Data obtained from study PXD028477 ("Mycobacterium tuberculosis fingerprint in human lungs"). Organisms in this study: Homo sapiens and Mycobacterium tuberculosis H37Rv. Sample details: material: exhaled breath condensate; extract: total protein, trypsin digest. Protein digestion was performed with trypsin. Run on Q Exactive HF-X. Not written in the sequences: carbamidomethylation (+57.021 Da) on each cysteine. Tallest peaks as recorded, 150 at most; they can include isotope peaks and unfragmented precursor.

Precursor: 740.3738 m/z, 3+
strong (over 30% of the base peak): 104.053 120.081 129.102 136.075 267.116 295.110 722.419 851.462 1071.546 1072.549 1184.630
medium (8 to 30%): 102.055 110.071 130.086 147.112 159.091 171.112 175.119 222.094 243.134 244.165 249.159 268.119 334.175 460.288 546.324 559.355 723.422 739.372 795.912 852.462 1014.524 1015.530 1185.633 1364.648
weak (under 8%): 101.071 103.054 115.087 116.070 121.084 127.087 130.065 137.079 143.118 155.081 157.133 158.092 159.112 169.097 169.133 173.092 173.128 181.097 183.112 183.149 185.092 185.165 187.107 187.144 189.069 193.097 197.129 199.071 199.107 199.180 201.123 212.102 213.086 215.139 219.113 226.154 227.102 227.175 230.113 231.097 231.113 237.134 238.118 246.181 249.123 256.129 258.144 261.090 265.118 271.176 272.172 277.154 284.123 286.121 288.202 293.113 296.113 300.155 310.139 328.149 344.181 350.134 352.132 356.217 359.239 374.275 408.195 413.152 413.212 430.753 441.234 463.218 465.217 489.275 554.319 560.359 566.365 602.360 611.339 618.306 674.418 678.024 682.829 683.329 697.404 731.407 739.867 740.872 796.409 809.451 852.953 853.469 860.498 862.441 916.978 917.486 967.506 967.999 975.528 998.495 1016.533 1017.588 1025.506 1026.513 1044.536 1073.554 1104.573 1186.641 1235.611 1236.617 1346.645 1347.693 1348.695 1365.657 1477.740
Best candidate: MGPTELLIEMEDWKGDKVK (0.99)
Mods: none
Calculated mass: 2218.1014 Da
Error: -0.8 ppm
Cleavages seen: 16 of 18
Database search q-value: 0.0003
From protein: Fibrinogen beta chain (FGB, P02675)
Location: 335-353
Taxon: Homo sapiens
Precursor neutral mass: 2218.100 Da
Fragment assignments: 147.112: y1+ +K, 246.181: y2+ +V, 374.275: y3+ +K, 546.324: y5+ +GD, 674.418: y6+ +K, 860.498: y7+ +W, 430.753: y7++, 975.528: y8+ +D, 1104.573: y9+ +E, 1235.611: y10+ +M, 618.306: y10++, 1364.648: y11+ +E, 682.829: y11++, 1477.740: y12+ +I, 795.912: y13++ +L, 916.978: y15++ +EL, 967.506: y16++ +T, 1044.536: y18++ +GP, 189.069: b2+ +MG, 286.121: b3+ +P, 129.102: y1-H2O+, 130.086: y1-NH3+, 1346.645: y11-H2O+, 102.055: imm(E), 104.053: imm(M), 159.091: imm(W), 683.329: y11++ 13C, 796.409: y13++ 13C, 917.486: y15++ 13C, 967.999: y16++ 13C, 1236.617: y10+ 13C, 1365.657: y11+ 13C
Likely interfering peptide: MYLGYEYVTAIR/2 at m/z 739.87, with 175.119: y1+, 288.202: y2+, 295.110: b2+, 359.239: y3+, 408.195: b3+, 460.288: y4+, 465.217: b4+, 559.355: y5+, 722.419: y6+, 851.462: y7+, 1014.524: y8+, 1071.546: y9+, 1184.630: y10+, 1347.693: y11+